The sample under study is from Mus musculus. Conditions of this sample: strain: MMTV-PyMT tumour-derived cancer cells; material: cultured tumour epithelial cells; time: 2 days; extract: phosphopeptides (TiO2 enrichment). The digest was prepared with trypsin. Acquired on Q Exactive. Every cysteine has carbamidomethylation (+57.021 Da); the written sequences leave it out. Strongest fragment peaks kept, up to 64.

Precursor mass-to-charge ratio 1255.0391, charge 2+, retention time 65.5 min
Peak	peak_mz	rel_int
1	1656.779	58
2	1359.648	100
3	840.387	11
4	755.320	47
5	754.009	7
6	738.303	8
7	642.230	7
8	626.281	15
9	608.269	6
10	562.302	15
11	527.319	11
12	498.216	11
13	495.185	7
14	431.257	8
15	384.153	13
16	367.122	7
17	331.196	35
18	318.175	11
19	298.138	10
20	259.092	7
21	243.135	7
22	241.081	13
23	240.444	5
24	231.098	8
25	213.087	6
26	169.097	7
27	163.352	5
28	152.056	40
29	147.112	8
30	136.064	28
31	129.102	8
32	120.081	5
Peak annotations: y1 +K at 147.11, y3 +GN at 318.18, y4 +L at 431.26, y5 +M at 562.30, y12 at 1359.65, y15 +PAE at 1656.78, b2 +IE at 243.14, y1-18 at 129.10, b5-98 at 498.22, b6-98 at 626.28, b7-98 at 755.32, int(PA) at 169.10, int(EPA) at 298.14
Possible sequences:
#1 IES[+79.9663]DAQEPAEPEDDLDIMLGNK | 0.90
Precursor error: +0.9 ppm
Explained intensity: 57%
Bond coverage: 7 of 21
Protein match: Eukaryotic translation initiation factor 2 subunit 2 (Eif2s2, Q99L45)
Measured neutral mass: 2508.064 Da
Stretches of unproven order: I1-E2, S3-E7, P8-E10, P11-I17, G20-N21